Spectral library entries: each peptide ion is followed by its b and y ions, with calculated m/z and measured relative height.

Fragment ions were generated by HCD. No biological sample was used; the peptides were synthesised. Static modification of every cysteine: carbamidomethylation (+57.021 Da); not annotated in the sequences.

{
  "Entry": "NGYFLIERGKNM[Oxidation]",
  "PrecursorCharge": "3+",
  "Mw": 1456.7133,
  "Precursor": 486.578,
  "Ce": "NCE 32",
  "mass": [166.053, 172.072, 280.096, 335.135, 375.682, 432.224, 465.213, 488.766, 562.300, 621.314, 643.832, 672.342, 750.356, 863.440, 976.524],
  "i": [32, 15, 16, 12, 7, 58, 5, 100, 98, 6, 9, 11, 25, 36, 15],
  "label": ["y1", "b2", "y2", "b3", "y6^2", "y7^2", "y4", "y8^2", "y9^2", "y5", "y10^2", "y11^2", "y6", "y7", "y8"]
}

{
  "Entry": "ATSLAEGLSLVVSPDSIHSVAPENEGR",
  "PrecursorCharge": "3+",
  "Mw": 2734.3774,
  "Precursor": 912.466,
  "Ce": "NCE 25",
  "mass": [173.092, 175.119, 232.140, 260.124, 373.208, 444.245, 475.226, 548.263, 573.288, 630.309, 701.321, 743.393, 754.360, 772.358, 797.876, 830.425, 847.411, 871.427, 896.945, 943.509, 953.487, 958.459, 997.003, 1042.578, 1053.545, 1082.056, 1095.518, 1146.577, 1182.095, 1238.638, 1282.154, 1507.714, 1594.746],
  "i": [12, 3, 4, 17, 13, 19, 3, 4, 16, 13, 26, 21, 47, 26, 85, 13, 80, 7, 91, 6, 53, 13, 100, 11, 24, 69, 9, 46, 42, 5, 6, 9, 7],
  "label": ["b2", "y1", "y2", "b3", "b4", "b5", "y4", "y10^2", "b6", "b7", "y6", "b8", "y14^2", "y7", "y15^2", "b9", "y16^2", "y8", "y17^2", "b10", "y18^2", "y9", "y19^2", "b11", "y20^2", "y21^2", "y10", "y22^2", "y23^2", "y24^2", "y25^2", "y14", "y15"]
}

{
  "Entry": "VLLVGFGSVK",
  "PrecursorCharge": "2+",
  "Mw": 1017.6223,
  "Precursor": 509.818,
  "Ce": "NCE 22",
  "mass": [147.113, 213.160, 326.244, 390.235, 403.742, 425.312, 460.284, 537.303, 594.325, 693.393, 806.477, 919.561],
  "i": [4, 83, 37, 3, 16, 14, 6, 5, 56, 50, 100, 8],
  "label": ["y1", "b2", "b3", "y4", "y8^2", "b4", "y9^2", "y5", "y6", "y7", "y8", "y9"]
}

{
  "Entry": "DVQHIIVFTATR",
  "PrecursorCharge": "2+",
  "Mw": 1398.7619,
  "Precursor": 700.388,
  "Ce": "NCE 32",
  "mass": [175.119, 215.103, 343.161, 448.251, 480.220, 529.311, 593.304, 595.320, 694.388, 706.388, 807.472, 920.556, 1057.615],
  "i": [27, 6, 9, 6, 30, 27, 30, 21, 34, 12, 100, 53, 24],
  "label": ["y1", "b2", "b3", "y4", "b4", "y9^2", "b5", "y5", "y6", "b6", "y7", "y8", "y9"]
}

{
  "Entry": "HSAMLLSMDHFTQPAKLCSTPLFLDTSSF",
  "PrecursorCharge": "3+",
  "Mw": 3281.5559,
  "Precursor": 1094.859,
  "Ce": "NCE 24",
  "mass": [225.098, 253.118, 296.135, 340.150, 441.198, 540.260, 556.225, 562.255, 653.344, 669.309, 750.342, 816.377, 834.387, 892.450, 898.435, 986.443, 1026.514, 1078.508, 1080.538, 1129.032, 1206.581, 1234.100, 1307.634, 1364.176, 1371.618, 1499.677],
  "i": [58, 55, 17, 23, 26, 17, 24, 15, 13, 33, 100, 25, 14, 22, 14, 19, 94, 22, 13, 68, 13, 51, 54, 26, 19, 40],
  "label": ["b2", "y2", "b3", "y3", "y4", "b5", "y5", "b10^2", "b6", "y6", "b13^2", "y7", "b15^2", "y16^2", "b16^2", "b9", "y9", "b19^2", "y19^2", "b20^2", "y21^2", "b22^2", "b23^2", "b24^2", "b12", "b13"]
}

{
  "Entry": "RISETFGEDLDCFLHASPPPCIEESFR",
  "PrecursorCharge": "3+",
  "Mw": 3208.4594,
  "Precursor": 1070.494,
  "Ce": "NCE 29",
  "mass": [175.119, 322.187, 409.219, 486.267, 519.240, 538.262, 567.766, 587.315, 616.292, 632.296, 667.305, 712.312, 734.383, 763.856, 785.846, 842.388, 910.917, 920.447, 946.436, 973.948, 989.952, 1035.474, 1037.472, 1038.478, 1088.004, 1134.525, 1135.531, 1231.578, 1263.585, 1318.610, 1389.647, 1423.616, 1526.706, 1570.684, 1683.768],
  "i": [6, 5, 8, 3, 4, 7, 17, 3, 36, 3, 7, 4, 4, 16, 3, 3, 50, 7, 44, 7, 61, 17, 14, 16, 3, 23, 16, 100, 19, 49, 32, 4, 9, 9, 17],
  "label": ["y1", "y2", "y3", "b4", "y8^2", "y4", "y9^2", "b5", "y10^2", "b11^2", "y5", "b12^2", "b6", "y13^2", "b13^2", "b14^2", "b15^2", "b8", "b16^2", "y16^2", "b17^2", "b9", "y8", "b18^2", "y18^2", "y9", "b20^2", "y10", "b11", "y11", "y12", "b12", "y13", "b13", "b14"]
}

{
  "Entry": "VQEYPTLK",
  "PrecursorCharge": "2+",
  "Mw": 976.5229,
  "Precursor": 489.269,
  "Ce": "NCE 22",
  "mass": [147.113, 228.134, 260.197, 311.184, 357.177, 361.245, 439.735, 458.297, 520.240, 617.293, 621.361, 718.341, 750.403, 831.425, 878.462],
  "i": [3, 55, 1, 1, 10, 1, 28, 14, 2, 1, 18, 1, 100, 1, 10],
  "label": ["y1", "b2", "y2", "y5^2", "b3", "y3", "y7^2", "y4", "b4", "b5", "y5", "b6", "y6", "b7", "y7"]
}